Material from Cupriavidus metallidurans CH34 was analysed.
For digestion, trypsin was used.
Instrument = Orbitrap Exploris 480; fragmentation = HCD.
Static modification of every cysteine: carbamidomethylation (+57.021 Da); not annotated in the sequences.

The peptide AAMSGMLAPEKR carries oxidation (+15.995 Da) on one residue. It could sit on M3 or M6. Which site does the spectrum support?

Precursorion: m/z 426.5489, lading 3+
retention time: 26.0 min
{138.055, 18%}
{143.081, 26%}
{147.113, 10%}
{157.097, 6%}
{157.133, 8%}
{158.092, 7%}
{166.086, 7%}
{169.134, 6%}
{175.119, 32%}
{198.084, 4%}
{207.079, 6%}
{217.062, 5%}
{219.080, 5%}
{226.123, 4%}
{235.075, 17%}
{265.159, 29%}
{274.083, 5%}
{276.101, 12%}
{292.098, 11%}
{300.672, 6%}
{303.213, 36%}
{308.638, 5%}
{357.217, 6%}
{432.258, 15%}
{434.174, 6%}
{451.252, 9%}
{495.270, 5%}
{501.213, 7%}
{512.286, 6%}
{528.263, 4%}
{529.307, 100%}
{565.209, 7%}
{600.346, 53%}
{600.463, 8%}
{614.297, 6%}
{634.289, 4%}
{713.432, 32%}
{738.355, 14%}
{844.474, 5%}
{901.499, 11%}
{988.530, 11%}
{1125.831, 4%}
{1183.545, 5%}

AAM[+15.9949]SGMLAPEKR, with M3 as the site. Looking at y(8)^2+ at 451.252, y(8) at 901.499 and y(9) at 988.530, the match is with M3, not with M6.

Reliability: 99%
Peaks accounted for:
- b(2), 143.081
- y(1)-17, 158.092
- y(1), 175.119
- int M[+15.9949]S-28, 207.079
- int AM[+15.9949], 219.080
- int M[+15.9949]S, 235.075
- y(4)^2+, 265.159
- int SGM, 276.101
- int M[+15.9949]SG, 292.098
- y(5)^2+, 300.672
- y(2), 303.213
- y(6)^2+, 357.217
- y(3), 432.258
- b(5), 434.174
- y(8)^2+, 451.252
- b(6)-64, 501.213
- y(4)-17, 512.286
- y(4), 529.307
- b(6), 565.209
- y(5), 600.346
- b(7)-64, 614.297
- y(6), 713.432
- y(7), 844.474
- y(8), 901.499
- y(9), 988.530